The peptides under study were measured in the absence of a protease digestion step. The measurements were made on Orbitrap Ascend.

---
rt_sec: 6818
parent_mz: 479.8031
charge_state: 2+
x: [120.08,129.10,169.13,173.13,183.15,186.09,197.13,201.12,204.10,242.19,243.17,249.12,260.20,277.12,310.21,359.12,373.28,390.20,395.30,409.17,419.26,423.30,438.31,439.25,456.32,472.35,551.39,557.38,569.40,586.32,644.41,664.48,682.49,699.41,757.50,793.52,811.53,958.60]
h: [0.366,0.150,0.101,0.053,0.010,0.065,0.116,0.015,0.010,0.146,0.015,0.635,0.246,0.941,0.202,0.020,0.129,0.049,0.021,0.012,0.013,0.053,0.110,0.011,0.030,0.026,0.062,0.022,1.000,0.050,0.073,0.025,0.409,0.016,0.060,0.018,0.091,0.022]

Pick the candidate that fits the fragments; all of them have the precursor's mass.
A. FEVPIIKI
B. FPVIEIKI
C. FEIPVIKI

Option C. Tally of matched b and y ions: 7 for A, 5 for B and 10 for C.

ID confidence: firm
Fragment annotation: y5 at 569.40; b2 at 277.12; a2 at 249.12; y6 at 682.49; Imm-F at 120.08; y2 at 260.20; int IPV at 310.21; y2-H2O at 242.19; y3 at 373.28; int PV at 197.13; int PVIK at 438.31; int PV-CO at 169.13; y7 at 811.53; int IPVI at 423.30; b5 at 586.32; b3 at 390.20; y4 at 472.35; parent at 958.60; y7-H2O at 793.52; b6 at 699.41; y2-NH3 at 243.17; int EIPV at 439.25